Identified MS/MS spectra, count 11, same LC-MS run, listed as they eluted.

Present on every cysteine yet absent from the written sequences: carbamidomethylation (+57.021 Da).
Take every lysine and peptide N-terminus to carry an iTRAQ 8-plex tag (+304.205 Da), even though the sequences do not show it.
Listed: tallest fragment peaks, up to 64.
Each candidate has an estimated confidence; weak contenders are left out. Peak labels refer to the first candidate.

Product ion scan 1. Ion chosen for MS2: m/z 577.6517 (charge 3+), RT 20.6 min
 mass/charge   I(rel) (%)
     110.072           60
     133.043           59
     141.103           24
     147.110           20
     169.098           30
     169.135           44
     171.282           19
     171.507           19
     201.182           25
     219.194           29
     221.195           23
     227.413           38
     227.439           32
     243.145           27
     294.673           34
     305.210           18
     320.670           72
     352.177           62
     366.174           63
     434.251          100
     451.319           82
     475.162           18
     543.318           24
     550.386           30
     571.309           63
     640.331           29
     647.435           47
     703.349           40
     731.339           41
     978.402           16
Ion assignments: 110.07 [imm(H)]; 133.04 [imm(C(cam))]; 169.10 [int. PA]; 305.21 [tag ion]; 366.17 [b3²⁺]; 434.25 [b1]; 451.32 [y1]; 543.32 [a2]; 550.39 [y2]; 571.31 [b2]; 647.44 [y3]; 703.35 [a3]; 731.34 [b3]
Top candidate: EHCPAGQPVK, very high
Calculated monoisotopic mass: 1729.9395 Da | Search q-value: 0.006

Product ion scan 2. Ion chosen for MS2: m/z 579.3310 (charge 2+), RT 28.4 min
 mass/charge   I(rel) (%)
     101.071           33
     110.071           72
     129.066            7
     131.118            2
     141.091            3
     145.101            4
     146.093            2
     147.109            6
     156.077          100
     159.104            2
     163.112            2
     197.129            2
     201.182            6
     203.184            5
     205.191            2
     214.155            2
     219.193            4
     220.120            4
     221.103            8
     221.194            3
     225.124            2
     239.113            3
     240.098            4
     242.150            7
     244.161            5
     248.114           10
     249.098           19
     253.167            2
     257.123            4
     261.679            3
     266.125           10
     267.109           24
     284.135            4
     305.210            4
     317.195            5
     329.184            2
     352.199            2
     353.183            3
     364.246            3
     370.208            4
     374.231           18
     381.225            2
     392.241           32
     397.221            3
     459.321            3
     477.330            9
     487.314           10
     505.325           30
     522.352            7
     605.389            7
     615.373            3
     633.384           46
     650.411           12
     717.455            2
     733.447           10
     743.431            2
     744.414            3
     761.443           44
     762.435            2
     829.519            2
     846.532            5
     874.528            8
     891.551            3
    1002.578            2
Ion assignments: 101.07 [imm(Q)]; 110.07 [imm(H)]; 156.08 [y1]; 214.16 [int. LQ-CO]; 242.15 [int. LQ]; 257.12 [int. QQ]; 266.13 [y2-H2O]; 267.11 [y2-NH3]; 284.14 [y2]; 305.21 [tag ion]; 364.25 [a1]; 370.21 [int. LQQ]; 392.24 [b1]; 397.22 [y3]; 477.33 [a2]; 487.31 [b2-H2O]; 505.33 [b2]; 605.39 [a3]; 615.37 [b3-H2O]; 633.38 [b3]; 733.45 [a4]; 743.43 [b4-H2O]; 744.41 [b4-NH3]; 761.44 [b4]; 846.53 [a5]; 874.53 [b5]; 1002.58 [b6]
Top candidate: SLQQLQH, very high
Calculated monoisotopic mass: 1156.6507 Da | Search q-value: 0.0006

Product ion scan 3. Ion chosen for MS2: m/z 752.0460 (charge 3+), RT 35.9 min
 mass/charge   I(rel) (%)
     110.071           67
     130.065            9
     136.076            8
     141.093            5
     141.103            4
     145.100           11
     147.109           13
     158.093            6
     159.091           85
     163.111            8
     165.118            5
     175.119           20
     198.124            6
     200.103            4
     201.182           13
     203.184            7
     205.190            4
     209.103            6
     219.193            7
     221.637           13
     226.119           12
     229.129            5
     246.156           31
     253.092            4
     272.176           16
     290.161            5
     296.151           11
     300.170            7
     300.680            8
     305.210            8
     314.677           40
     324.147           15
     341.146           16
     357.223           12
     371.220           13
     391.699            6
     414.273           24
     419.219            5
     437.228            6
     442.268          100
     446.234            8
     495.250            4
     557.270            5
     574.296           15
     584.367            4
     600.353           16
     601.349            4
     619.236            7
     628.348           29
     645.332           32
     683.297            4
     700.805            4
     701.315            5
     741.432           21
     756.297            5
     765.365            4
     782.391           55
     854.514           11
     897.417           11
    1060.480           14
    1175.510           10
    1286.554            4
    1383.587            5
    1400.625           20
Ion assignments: 110.07 [imm(H)]; 136.08 [imm(Y)]; 158.09 [y1-NH3]; 159.09 [imm(W)]; 175.12 [y1]; 198.12 [int. PQ-CO]; 200.10 [int. AQ]; 209.10 [int. HA]; 221.64 [b1²⁺]; 226.12 [int. PQ]; 229.13 [y2-NH3]; 246.16 [y2]; 253.09 [int. DH]; 272.18 [int. WI-CO]; 300.17 [int. WI]; 305.21 [tag ion]; 314.68 [b2²⁺]; 341.15 [int. PQD]; 371.22 [b3²⁺]; 391.70 [y7²⁺]; 414.27 [a1]; 442.27 [b1]; 446.23 [y4]; 557.27 [y5-NH3]; 574.30 [y5]; 600.35 [a2]; 619.24 [int. PQDYD]; 628.35 [b2]; 645.33 [y6]; 700.81 [y12²⁺]; 741.43 [b3]; 756.30 [int. PQDYDH]; 765.37 [y7-NH3]; 782.39 [y7]; 854.51 [b4]; 897.42 [y8]; 1060.48 [y9]; 1175.51 [y10]; 1286.55 [y11-NH3]; 1383.59 [y12-NH3]; 1400.63 [y12]
Top candidate: HWILPQDYDHAQAEAR, very high
Calculated monoisotopic mass: 2253.1234 Da | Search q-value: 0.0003

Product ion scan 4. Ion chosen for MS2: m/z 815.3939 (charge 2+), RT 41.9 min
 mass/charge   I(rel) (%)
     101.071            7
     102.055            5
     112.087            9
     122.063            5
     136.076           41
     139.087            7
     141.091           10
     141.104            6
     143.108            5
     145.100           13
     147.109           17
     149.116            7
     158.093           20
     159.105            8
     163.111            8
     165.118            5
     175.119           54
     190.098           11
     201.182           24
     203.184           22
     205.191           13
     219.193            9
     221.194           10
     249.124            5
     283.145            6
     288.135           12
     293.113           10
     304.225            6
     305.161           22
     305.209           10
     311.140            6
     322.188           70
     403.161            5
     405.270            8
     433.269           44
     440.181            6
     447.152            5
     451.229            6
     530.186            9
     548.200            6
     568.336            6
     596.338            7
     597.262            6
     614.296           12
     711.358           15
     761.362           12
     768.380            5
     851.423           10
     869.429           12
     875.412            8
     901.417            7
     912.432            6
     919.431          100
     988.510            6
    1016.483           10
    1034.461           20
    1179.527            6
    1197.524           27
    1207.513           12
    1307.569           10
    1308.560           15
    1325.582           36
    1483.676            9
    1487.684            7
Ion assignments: 101.07 [imm(Q)]; 102.06 [imm(E)]; 112.09 [imm(R-NH3)]; 136.08 [imm(Y)]; 158.09 [y1-NH3]; 175.12 [y1]; 249.12 [int. TF]; 283.15 [int. FY-CO]; 293.11 [int. YE]; 305.16 [y2-NH3]; 311.14 [int. FY]; 322.19 [y2]; 405.27 [a1]; 433.27 [b1]; 440.18 [int. FYE]; 451.23 [y3]; 568.34 [a2]; 596.34 [b2]; 597.26 [y4-NH3]; 614.30 [y4]; 711.36 [b3]; 761.36 [y5]; 768.38 [b4]; 851.42 [b5-H2O]; 869.43 [b5]; 901.42 [y7-H2O]; 919.43 [y7]; 988.51 [a6]; 1016.48 [b6]; 1034.46 [y8]; 1179.53 [y9-H2O]; 1197.52 [y9]
Top candidate: QYDGTFYEFR, very high
Calculated monoisotopic mass: 1628.7778 Da | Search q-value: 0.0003

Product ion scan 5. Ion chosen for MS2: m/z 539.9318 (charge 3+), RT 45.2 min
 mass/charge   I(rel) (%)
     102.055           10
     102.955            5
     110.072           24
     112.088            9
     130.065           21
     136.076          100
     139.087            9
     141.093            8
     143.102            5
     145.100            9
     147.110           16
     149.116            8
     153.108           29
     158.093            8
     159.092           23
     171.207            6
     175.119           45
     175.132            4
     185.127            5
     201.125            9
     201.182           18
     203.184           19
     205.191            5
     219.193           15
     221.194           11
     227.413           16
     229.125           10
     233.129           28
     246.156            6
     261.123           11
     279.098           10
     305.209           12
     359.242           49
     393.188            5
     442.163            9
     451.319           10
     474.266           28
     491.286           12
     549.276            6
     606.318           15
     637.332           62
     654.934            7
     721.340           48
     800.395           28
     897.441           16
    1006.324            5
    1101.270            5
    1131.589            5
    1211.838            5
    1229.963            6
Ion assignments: 112.09 [imm(R-NH3)]; 136.08 [imm(Y)]; 158.09 [y1-NH3]; 159.09 [imm(W)]; 175.12 [y1]; 185.13 [int. IA]; 229.13 [y4-NH3²⁺]; 233.13 [int. PY-CO]; 246.16 [y2]; 261.12 [int. PY]; 279.10 [int. YD]; 359.24 [y3]; 442.16 [int. YYD]; 474.27 [y4]; 491.29 [b1]; 606.32 [b2]; 637.33 [y5]; 721.34 [b3]; 800.40 [y6]; 897.44 [y7]
Top candidate: WDDPYYDIAR, very high
Calculated monoisotopic mass: 1616.7778 Da | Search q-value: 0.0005

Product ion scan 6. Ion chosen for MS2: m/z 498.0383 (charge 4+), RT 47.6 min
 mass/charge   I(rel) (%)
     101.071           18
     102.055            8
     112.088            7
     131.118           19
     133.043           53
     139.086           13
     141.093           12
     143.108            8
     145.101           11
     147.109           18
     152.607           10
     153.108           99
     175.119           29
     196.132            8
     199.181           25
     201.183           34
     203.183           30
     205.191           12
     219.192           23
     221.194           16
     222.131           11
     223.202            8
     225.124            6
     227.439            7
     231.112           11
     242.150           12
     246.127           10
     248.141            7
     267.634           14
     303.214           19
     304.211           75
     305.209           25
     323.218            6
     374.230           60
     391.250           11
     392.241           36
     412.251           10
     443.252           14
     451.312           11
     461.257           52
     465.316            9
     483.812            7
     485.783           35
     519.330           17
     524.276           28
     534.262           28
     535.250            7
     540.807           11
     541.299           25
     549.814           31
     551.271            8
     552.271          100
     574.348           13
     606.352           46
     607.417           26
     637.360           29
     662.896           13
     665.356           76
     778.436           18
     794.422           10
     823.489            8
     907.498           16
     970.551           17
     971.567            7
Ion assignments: 101.07 [imm(Q)]; 112.09 [imm(R-NH3)]; 133.04 [imm(C(cam))]; 175.12 [y1]; 242.15 [int. LQ]; 304.21 [y2²⁺]; 305.21 [tag ion]; 392.24 [b1]; 412.25 [y4²⁺]; 485.78 [y5²⁺]; 524.28 [a2]; 534.26 [b2-H2O]; 540.81 [y6-H2O²⁺]; 541.30 [y6-NH3²⁺]; 549.81 [y6²⁺]; 552.27 [b2]; 606.35 [y7²⁺]; 607.42 [y2]; 637.36 [a3]; 662.90 [y8²⁺]; 665.36 [b3]; 778.44 [b4]; 823.49 [y4]; 970.55 [y5]
Top candidate: SCLLLQFTDKR, very high
Calculated monoisotopic mass: 1988.1338 Da | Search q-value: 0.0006

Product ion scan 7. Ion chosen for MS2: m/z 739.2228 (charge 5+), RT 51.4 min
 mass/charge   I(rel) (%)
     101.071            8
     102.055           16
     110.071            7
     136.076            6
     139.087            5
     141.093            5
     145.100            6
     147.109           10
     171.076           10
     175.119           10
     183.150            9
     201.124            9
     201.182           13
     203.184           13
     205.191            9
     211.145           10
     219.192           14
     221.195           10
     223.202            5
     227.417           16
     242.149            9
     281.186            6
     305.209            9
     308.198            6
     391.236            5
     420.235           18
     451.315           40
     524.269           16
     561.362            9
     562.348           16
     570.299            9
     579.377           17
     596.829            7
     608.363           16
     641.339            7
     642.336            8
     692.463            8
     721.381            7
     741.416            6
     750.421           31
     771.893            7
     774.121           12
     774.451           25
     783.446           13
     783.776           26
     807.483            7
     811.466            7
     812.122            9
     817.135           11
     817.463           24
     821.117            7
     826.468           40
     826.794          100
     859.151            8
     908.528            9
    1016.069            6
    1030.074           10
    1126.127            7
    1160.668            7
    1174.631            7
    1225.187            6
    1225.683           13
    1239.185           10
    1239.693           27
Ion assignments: 101.07 [imm(Q)]; 102.06 [imm(E)]; 305.21 [tag ion]; 308.20 [int. PPL]; 420.24 [b1]; 451.32 [y1]; 524.27 [int. PPLTD]; 561.36 [y2-H2O]; 562.35 [y2-NH3]; 579.38 [y2]; 608.36 [y8²⁺]; 692.46 [y3]; 721.38 [b10²⁺]; 750.42 [b17³⁺]; 771.89 [b11²⁺]; 783.45 [b18³⁺]; 783.78 [b18³⁺ iso1]; 807.48 [y4]; 826.47 [b19³⁺]; 908.53 [y5]; 1239.19 [b19²⁺]; 1239.69 [b19²⁺ iso1]
Top candidate: DLPRPSEVNETILRPLNVEPPLTDLQK, high
Calculated monoisotopic mass: 3691.0770 Da | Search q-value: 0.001

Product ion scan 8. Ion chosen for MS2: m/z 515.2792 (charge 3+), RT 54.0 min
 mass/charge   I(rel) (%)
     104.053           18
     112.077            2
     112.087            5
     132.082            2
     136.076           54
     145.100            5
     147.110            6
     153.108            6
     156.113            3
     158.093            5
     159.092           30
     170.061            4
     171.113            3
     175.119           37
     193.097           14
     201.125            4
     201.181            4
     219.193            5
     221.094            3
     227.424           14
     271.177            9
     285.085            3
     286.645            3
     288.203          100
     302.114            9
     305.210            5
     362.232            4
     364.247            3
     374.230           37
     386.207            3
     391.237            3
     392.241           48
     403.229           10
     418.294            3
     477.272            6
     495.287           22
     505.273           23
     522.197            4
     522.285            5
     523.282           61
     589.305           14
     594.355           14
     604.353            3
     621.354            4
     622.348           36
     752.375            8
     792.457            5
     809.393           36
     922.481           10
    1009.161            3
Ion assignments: 104.05 [imm(M)]; 112.09 [imm(R-NH3)]; 136.08 [imm(Y)]; 158.09 [y1-NH3]; 159.09 [imm(W)]; 171.11 [int. LG]; 175.12 [y1]; 193.10 [int. GY-CO]; 221.09 [int. GY]; 271.18 [y2-NH3]; 286.65 [y4-NH3²⁺]; 288.20 [y2]; 302.11 [int. WD]; 305.21 [tag ion]; 364.25 [a1]; 386.21 [y3-NH3]; 392.24 [b1]; 403.23 [y3]; 495.29 [a2]; 505.27 [b2-H2O]; 522.20 [int. GYWD]; 523.28 [b2]; 589.31 [y4]; 594.36 [a3]; 604.35 [b3-H2O]; 622.35 [b3]; 752.38 [y5]; 792.46 [b5]; 809.39 [y6]; 922.48 [y7]
Top candidate: SMVLGYWDIR, very high
Calculated monoisotopic mass: 1542.8171 Da | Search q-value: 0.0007

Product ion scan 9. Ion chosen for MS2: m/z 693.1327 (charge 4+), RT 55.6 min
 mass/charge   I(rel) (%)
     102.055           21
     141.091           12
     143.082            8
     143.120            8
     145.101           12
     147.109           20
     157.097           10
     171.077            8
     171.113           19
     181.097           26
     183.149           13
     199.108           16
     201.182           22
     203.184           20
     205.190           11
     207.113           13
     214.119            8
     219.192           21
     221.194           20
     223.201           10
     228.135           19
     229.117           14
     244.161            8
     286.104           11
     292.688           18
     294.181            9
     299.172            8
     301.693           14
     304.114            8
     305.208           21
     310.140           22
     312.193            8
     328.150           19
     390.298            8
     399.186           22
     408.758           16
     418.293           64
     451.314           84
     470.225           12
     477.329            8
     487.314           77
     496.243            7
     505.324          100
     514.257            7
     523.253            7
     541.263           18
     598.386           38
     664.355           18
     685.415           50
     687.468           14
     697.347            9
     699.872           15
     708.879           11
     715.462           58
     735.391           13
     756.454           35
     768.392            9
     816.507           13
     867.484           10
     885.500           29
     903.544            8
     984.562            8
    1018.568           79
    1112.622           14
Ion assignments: 102.06 [imm(E)]; 143.08 [int. AA]; 157.10 [int. VG]; 171.11 [int. AV]; 181.10 [int. PT-H2O]; 199.11 [int. PT]; 214.12 [int. AAA]; 228.14 [int. AVG]; 229.12 [int. VE]; 286.10 [int. TSD-H2O]; 294.18 [int. PIT-H2O]; 299.17 [int. AAVG]; 304.11 [int. TSD]; 305.21 [tag ion]; 310.14 [int. PTE-H2O]; 312.19 [int. PIT]; 328.15 [int. PTE]; 390.30 [a1]; 399.19 [int. PTEA]; 418.29 [b1]; 451.31 [y1]; 470.23 [int. PTEAA]; 477.33 [a2]; 487.31 [b2-H2O]; 505.32 [b2]; 541.26 [int. PTEAAA]; 598.39 [y2]; 685.42 [y3]; 687.47 [a4]; 715.46 [b4]; 756.45 [y4]; 816.51 [b5]; 867.48 [y5-H2O]; 885.50 [y5]; 903.54 [b6]; 984.56 [y6]; 1018.57 [b7]; 1112.62 [y8]
Top candidate: LSPITSDPTEAAAVGAVEASFK, very high
Calculated monoisotopic mass: 2768.5057 Da | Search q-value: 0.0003

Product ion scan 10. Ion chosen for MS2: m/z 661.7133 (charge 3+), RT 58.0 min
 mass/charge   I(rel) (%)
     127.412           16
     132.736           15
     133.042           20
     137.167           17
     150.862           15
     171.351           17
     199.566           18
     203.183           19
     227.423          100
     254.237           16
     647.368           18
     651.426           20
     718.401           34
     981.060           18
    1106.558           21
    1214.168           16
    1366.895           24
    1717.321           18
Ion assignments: 133.04 [imm(C(cam))]; 647.37 [b3]; 651.43 [y3]; 718.40 [b4]; 1106.56 [b7]
Top candidate: VNEAVECLLSLK, high
Calculated monoisotopic mass: 1982.1332 Da | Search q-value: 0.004

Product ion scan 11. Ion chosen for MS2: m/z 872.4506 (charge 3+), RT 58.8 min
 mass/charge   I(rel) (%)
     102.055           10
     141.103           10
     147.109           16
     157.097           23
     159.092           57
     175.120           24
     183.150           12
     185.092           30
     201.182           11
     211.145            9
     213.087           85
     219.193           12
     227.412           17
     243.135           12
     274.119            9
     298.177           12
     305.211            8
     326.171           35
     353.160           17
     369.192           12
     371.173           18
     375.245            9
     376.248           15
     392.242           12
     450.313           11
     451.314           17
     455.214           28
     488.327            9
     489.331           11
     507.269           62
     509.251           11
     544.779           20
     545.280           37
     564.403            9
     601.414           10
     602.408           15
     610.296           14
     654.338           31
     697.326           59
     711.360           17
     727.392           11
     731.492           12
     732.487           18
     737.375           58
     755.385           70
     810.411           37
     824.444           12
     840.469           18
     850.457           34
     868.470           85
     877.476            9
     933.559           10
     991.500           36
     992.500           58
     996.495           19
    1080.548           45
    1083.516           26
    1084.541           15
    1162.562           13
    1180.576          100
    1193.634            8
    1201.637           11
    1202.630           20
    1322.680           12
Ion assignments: 102.06 [imm(E)]; 157.10 [int. PS-CO]; 159.09 [imm(W)]; 175.12 [y1]; 183.15 [int. LP-CO]; 185.09 [int. PS]; 211.15 [int. LP]; 213.09 [int. PD]; 243.14 [int. LE]; 274.12 [int. SW]; 298.18 [int. LPS]; 305.21 [tag ion]; 326.17 [int. LPD]; 353.16 [int. PSW-H2O]; 371.17 [int. PSW]; 392.24 [b1]; 455.21 [int. PDLE]; 507.27 [b2]; 509.25 [y4]; 610.30 [y5]; 654.34 [b3]; 697.33 [y6]; 727.39 [a4]; 737.38 [b4-H2O]; 755.39 [b4]; 810.41 [y7]; 850.46 [b5-H2O]; 868.47 [b5]; 996.50 [y8]; 1080.55 [b7]; 1083.52 [y9]; 1162.56 [y10-H2O]; 1180.58 [y10]; 1193.63 [b8]; 1322.68 [b9]
Top candidate: SDFTLPDLELPSWLSTGNYR, very high
Calculated monoisotopic mass: 2614.3222 Da | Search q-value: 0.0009

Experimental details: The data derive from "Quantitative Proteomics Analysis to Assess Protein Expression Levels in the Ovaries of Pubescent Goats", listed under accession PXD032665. The sample was sourced from Capra hircus. Recorded for this sample: strain: Anhui white goat; material: ovary; itraq mix: prepubertal and pubertal ovaries. The proteins had been digested by trypsin. Instrument for these spectra: Q Exactive HF.